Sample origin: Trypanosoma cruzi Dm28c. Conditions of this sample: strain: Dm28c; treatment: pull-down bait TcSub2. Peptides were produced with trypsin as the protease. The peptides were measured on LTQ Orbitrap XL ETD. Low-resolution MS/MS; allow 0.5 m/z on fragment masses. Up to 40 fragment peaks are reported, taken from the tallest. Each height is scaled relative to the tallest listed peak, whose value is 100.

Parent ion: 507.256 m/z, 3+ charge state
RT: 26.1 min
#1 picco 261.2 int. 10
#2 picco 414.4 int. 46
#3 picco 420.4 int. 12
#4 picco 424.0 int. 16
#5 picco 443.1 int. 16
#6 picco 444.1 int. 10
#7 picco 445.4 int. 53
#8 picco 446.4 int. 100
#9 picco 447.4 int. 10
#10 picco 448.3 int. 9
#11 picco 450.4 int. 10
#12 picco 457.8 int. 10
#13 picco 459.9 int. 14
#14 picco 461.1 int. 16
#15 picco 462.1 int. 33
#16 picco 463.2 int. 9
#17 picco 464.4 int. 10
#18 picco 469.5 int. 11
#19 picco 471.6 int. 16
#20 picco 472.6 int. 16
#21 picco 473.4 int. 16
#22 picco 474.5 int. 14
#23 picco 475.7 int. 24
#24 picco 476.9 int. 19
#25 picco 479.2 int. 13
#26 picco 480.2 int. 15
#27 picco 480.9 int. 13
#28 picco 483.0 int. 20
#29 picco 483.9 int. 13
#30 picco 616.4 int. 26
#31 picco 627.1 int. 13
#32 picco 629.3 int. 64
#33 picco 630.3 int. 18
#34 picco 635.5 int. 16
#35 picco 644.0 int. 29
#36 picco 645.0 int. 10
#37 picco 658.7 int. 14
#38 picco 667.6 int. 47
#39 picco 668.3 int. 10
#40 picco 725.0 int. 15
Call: ADGNRDM[+15.9949]KELLGGK [fairly high, 90%]
Chemical formula: C61H106N20O23S
Theoretical neutral mass: 1518.7460 Da
Share of listed intensity explained: 38%
Cleavages seen: 5 of 13
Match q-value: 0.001
Protein: pyruvate, phosphate dikinase (TCDM_00696, V5BBD4)
Position in protein: 15-28
Stretches of unproven order: G3-D6, M7-K8, E9-L11, G12-K14
Annotation:
  261.2 y(3)
  616.4 y(6)
  446.4 y(8) 2+
  667.6 y(12) 2+
  445.4 y(12) 3+
  725.0 y(13) 2+
  629.3 b(6)